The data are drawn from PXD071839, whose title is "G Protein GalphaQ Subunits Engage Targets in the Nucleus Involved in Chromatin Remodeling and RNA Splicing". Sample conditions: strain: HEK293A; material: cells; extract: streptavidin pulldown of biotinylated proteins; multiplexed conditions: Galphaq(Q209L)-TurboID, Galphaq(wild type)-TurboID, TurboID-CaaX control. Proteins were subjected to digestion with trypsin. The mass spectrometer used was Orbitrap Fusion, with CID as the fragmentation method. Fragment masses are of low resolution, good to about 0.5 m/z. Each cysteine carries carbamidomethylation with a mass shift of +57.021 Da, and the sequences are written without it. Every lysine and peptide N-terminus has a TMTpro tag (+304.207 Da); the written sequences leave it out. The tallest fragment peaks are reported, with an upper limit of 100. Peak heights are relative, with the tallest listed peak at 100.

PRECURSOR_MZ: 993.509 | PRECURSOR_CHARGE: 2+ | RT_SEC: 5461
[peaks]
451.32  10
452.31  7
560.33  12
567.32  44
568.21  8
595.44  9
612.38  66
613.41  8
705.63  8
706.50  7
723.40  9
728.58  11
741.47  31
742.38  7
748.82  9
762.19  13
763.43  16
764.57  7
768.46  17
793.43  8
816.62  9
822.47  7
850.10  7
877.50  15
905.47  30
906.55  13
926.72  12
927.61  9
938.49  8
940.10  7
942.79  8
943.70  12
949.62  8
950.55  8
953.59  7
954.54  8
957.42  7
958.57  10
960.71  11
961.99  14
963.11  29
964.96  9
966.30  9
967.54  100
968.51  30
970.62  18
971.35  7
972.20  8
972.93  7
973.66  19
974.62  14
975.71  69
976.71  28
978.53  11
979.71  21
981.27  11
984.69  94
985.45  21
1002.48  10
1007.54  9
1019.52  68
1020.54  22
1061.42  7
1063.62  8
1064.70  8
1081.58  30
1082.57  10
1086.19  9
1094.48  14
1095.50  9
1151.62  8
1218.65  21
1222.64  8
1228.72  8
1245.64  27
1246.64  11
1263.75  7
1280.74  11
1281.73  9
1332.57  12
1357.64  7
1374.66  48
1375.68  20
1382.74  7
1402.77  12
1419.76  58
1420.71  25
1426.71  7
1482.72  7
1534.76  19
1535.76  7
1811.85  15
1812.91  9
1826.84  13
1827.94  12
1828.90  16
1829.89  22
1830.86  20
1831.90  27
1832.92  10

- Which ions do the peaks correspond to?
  [(612.38, "y5"), (741.47, "y6"), (967.54, "y8"), (1081.58, "y9"), (1218.65, "y10"), (1332.57, "y11"), (1419.76, "y12"), (1534.76, "y13"), (452.31, "b1"), (567.32, "b2"), (768.46, "b4"), (905.47, "b5"), (1019.52, "b6"), (1245.64, "b8"), (1374.66, "b9"), (793.43, "b11^2+"), (850.10, "b12^2+"), (1811.85, "b13"), (595.44, "y5-17"), (723.40, "y6-18"), (949.62, "y8-18"), (950.55, "y8-17"), (1063.62, "y9-18"), (1064.70, "y9-17"), (1002.48, "b6-17"), (1228.72, "b8-17"), (1357.64, "b9-17"), (877.50, "a5"), (984.69, "precursor-18^2+"), (568.21, "b2 M+1"), (613.41, "y5 M+1"), (742.38, "y6 M+1"), (906.55, "b5 M+1"), (968.51, "y8 M+1"), (1020.54, "b6 M+1"), (1082.57, "y9 M+1"), (1246.64, "b8 M+1"), (1375.68, "b9 M+1"), (1420.71, "y12 M+1"), (1535.76, "y13 M+1"), (1812.91, "b13 M+1")]

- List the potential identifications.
  #1 FDSNHNPEEPNIIR, very strong

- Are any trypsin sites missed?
  Missed sites: 0.

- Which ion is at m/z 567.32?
  mz=567.32; ion=b2; description=the first 2 residues (FD), charge 1+

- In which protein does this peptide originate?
  Erbin (ERBIN, Q96RT1), residues 946 to 959.

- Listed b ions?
  b1, b2, b4, b5, b6, b8, b9, b11, b12 and b13.